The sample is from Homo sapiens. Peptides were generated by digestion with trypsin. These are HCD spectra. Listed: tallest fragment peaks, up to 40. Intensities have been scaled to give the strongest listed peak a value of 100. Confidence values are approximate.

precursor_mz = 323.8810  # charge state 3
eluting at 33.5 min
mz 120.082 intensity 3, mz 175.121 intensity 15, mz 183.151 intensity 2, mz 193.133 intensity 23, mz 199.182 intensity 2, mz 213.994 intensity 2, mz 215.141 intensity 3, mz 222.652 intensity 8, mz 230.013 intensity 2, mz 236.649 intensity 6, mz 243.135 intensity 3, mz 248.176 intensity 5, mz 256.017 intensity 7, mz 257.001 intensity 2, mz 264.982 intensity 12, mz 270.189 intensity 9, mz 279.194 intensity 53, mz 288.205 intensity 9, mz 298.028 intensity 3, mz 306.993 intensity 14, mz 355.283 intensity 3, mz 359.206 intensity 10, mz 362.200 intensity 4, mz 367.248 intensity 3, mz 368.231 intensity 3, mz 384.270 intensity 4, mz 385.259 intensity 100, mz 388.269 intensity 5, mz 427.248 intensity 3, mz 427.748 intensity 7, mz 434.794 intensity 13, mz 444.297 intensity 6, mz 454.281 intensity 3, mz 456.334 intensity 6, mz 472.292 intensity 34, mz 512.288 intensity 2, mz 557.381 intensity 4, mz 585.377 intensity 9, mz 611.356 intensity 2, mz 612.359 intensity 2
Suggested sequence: TTRLIPLR
Posterior probability: 99%
Modified residues: none
Calculated mass: 968.6131 Da
Bond coverage: 7 of 7
Source protein: Sodium channel regulatory subunit beta-3 (SCN3B, Q9NY72)
Position in protein: 137-144
Taxon: Homo sapiens
Measured neutral mass: 968.621 Da
Fragment ions:
mz 120.082 intensity 3 (?), mz 175.121 intensity 15 (y1), mz 183.151 intensity 2 (?), mz 193.133 intensity 23 (y3^2), mz 199.182 intensity 2 (?), mz 213.994 intensity 2 (?), mz 215.141 intensity 3 (?), mz 222.652 intensity 8 (?), mz 230.013 intensity 2 (?), mz 236.649 intensity 6 (b4^2), mz 243.135 intensity 3 (?), mz 248.176 intensity 5 (?), mz 256.017 intensity 7 (?), mz 257.001 intensity 2 (?), mz 264.982 intensity 12 (?), mz 270.189 intensity 9 (?), mz 279.194 intensity 53 (?), mz 288.205 intensity 9 (y2), mz 298.028 intensity 3 (?), mz 306.993 intensity 14 (?), mz 355.283 intensity 3 (?), mz 359.206 intensity 10 (b3), mz 362.200 intensity 4 (?), mz 367.248 intensity 3 (y3-H2O), mz 368.231 intensity 3 (y3-NH3), mz 384.270 intensity 4 (y6^2), mz 385.259 intensity 100 (y3), mz 388.269 intensity 5 (?), mz 427.248 intensity 3 (?), mz 427.748 intensity 7 (?), mz 434.794 intensity 13 (y7^2), mz 444.297 intensity 6 (a4), mz 454.281 intensity 3 (b4-H2O), mz 456.334 intensity 6 (?), mz 472.292 intensity 34 (b4), mz 512.288 intensity 2 (?), mz 557.381 intensity 4 (a5), mz 585.377 intensity 9 (b5), mz 611.356 intensity 2 (?), mz 612.359 intensity 2 (?)